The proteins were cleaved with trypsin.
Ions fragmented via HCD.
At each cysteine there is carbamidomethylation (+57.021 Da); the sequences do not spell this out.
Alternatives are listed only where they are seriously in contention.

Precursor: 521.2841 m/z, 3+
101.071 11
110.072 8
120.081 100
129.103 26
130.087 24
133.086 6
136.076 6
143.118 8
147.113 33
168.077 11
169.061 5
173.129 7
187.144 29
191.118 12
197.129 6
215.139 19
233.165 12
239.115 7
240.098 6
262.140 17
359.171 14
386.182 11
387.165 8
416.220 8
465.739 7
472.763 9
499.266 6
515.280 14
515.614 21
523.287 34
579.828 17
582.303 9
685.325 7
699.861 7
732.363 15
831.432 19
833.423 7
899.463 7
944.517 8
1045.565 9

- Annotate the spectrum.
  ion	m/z
a1	101.071
immonium F	120.081
y1-H2O	129.103
y1-NH3	130.087
y1	147.113
b2-H2O	168.077
b2-NH3	169.061
IT-CO internal	187.144
IT-H2O internal	197.129
IT internal	215.139
b3-H2O	239.115
b3-NH3	240.098
y2	262.140
b4-H2O	386.182
b4-NH3	387.165
y7^2	416.220
y8^2	472.763
b5-H2O	499.266
precursor-H2O^3	515.280
precursor-H2O^3 M+1	515.614
y9^2	523.287
y10^2	579.828
b13-NH3^2	699.861
y6	732.363
y7	831.432
y8	944.517
y9	1045.565

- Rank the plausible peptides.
  QGAFITLVARNEDK
Certainty: 99%